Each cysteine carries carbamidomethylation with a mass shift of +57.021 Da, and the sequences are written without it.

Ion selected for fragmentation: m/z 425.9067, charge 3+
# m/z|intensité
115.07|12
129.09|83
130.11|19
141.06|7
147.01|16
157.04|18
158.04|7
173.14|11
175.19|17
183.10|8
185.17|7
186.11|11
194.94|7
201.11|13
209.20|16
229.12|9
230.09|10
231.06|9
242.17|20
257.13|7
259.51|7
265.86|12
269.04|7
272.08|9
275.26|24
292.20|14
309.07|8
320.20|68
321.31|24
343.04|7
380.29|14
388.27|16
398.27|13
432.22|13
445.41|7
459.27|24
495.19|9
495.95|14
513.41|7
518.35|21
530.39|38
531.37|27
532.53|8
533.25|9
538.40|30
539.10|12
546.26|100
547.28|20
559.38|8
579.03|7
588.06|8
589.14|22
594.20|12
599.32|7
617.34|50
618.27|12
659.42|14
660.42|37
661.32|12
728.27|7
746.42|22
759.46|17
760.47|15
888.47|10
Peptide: RYPEAEAALKK (very strong, 99%)
Elemental formula: C57H94N16O17 | Theoretical neutral mass: 1274.6983 Da | Error: -0.0 ppm | Intensity explained: 51% | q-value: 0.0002 | Protein: TolA-binding protein (N4G62_16135, A0ABU5LUF2) | Order taken from the database: R1-Y2
Peak annotations: a1 or y1-18 129.09, y1 147.01, y3^2+ 194.94, b3^2+ 209.20, y5^2+ 265.86, y2 275.26, a2 292.20, b5^2+ 309.07, b2 320.20, y3 388.27, y4 459.27, y5-17 513.41, y5 530.39, b4 546.26, b4 isotope 547.28, b5-18 599.32, b5 617.34, b5 isotope 618.27, y6 659.42, b6-18 728.27, b6 746.42, b8 888.47

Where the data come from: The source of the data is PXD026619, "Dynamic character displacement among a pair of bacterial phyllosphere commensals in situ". Species listed for the study: Rhizobium sp. Leaf68 and Sphingomonas sp. Leaf257. The enzyme used for digestion was trypsin. Spectra were acquired by HCD fragmentation; the instrument was Orbitrap Fusion. Expect fragment mass errors of up to 0.5 m/z.